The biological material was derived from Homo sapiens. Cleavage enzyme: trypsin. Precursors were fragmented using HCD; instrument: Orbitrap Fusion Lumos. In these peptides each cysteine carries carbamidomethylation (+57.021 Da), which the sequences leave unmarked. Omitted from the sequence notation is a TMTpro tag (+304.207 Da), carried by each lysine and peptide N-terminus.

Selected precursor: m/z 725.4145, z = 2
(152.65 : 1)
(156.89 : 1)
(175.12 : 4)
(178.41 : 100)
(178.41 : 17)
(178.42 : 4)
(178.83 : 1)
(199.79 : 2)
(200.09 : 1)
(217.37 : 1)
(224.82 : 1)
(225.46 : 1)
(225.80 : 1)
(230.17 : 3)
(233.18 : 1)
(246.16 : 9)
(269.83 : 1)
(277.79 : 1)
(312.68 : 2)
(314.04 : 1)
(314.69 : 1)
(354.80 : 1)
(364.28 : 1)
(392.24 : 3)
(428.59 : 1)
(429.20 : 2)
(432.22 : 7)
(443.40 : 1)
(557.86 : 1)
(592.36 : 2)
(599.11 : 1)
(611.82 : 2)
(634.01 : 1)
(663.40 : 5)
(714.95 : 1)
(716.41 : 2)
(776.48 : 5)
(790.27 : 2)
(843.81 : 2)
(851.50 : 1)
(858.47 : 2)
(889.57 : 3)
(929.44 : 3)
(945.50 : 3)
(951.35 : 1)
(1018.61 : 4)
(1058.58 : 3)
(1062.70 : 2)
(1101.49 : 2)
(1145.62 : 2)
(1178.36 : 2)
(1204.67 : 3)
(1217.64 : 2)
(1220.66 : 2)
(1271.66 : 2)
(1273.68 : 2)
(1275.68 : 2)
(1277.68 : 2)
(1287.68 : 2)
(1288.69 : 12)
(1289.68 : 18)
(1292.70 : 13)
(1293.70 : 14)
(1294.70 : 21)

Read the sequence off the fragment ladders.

The neutral mass of the precursor (m/z 725.4145, 2+) is 1448.814 Da.

y series, reading in from the C-terminus, initial value water plus a proton (19.018):
y1 175.12: +156.10 = R
y2 246.16: +71.04 = A
y ion 432.22: +186.06 = a gap (could be W, or A + D, or E + G, in either order)
y ion 858.47: +426.25 = residues left unassigned
y ion 945.50: +87.03 = S
y ion 1058.58: +113.08 = L/I
Gap from the last y ion to MH+: 391.24 = S with the terminal +304.21

Start at 1.007 (a proton) and follow the b series from the N-terminus:
b1 392.24: +391.23 = S with the terminal +304.21
b3 592.36: +200.12 = a gap (could be L/I + S, or T + V, in either order)
b4 663.40: +71.04 = A
b5 776.48: +113.08 = L/I
b6 889.57: +113.09 = L/I
b7 1018.61: +129.04 = E
b ion 1204.67: +186.06 = a gap (could be W, or A + D, or E + G, in either order)
Remainder from the last b ion to MH+ minus water: 227.14 = a gap (could be A + R, or L/I + N, or Q + V, in either order)

So far the sequence reads SLSALLE[186.06 Da]AR, with masses in place of the unread parts. Any L could be I.

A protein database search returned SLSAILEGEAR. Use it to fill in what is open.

186.06 Da is GE, whose residues add up to 186.064.
Whole peptide: calculated 1448.816 Da, measured 1448.814.

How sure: 99%
Identified fragments: 175.12 -> y1, 246.16 -> y2, 392.24 -> b1, 432.22 -> y4, 592.36 -> b3, 663.40 -> b4, 716.41 -> parent-H2O(2+), 776.48 -> b5, 858.47 -> y8, 889.57 -> b6, 945.50 -> y9, 1018.61 -> b7, 1058.58 -> y10, 1204.67 -> b9